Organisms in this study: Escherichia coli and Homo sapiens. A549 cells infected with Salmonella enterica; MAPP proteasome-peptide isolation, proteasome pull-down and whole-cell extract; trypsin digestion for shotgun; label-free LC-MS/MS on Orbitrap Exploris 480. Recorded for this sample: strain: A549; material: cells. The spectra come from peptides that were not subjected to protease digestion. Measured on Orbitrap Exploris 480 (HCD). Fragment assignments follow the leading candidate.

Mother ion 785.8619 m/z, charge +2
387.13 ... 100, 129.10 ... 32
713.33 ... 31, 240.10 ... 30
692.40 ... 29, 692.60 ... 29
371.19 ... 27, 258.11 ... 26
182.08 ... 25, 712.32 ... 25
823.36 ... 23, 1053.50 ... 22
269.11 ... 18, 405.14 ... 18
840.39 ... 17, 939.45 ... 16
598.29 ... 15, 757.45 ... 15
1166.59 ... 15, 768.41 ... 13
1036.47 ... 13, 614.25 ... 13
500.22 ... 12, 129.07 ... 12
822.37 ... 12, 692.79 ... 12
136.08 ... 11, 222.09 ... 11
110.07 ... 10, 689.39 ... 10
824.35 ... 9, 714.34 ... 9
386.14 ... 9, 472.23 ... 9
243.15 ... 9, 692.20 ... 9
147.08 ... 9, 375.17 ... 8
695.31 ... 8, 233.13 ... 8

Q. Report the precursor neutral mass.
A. 1569.709 Da, where the mass equals 2 times (m/z − 1.00728).

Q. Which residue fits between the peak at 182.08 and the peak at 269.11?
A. Taking the difference yields 87.03, in agreement with serine (S), residue mass 87.03.

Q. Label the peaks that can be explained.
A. Y immonium (136.08), y1 (182.08), b2-H2O (240.10), int. NK (243.15), b2 (258.11), y2 (269.11), int. M(+15.99)LN (375.17), b3-H2O (387.13), b3 (405.14), b4-H2O (500.22), y5 (598.29), y6 (712.32), b6-H2O (713.33), y7-H2O (822.37), y7-NH3 (823.36), y7 (840.39), y8 (939.45), y9-NH3 (1036.47), y9 (1053.50), y10 (1166.59)

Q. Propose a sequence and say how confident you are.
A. EQM(+15.99)LNVQNKNSSY (confident, 99%)

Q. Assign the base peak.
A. m/z 387.13 is identified as b3-H2O, representing the first 3 residues (EQM), charge 1+ after loss of water.

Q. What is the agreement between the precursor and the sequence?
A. Expected m/z 785.8619; deviation 0.0 ppm.

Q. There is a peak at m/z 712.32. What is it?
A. m/z 712.32 is assigned as y6, that is, the last 6 residues (NKNSSY), charge 1+.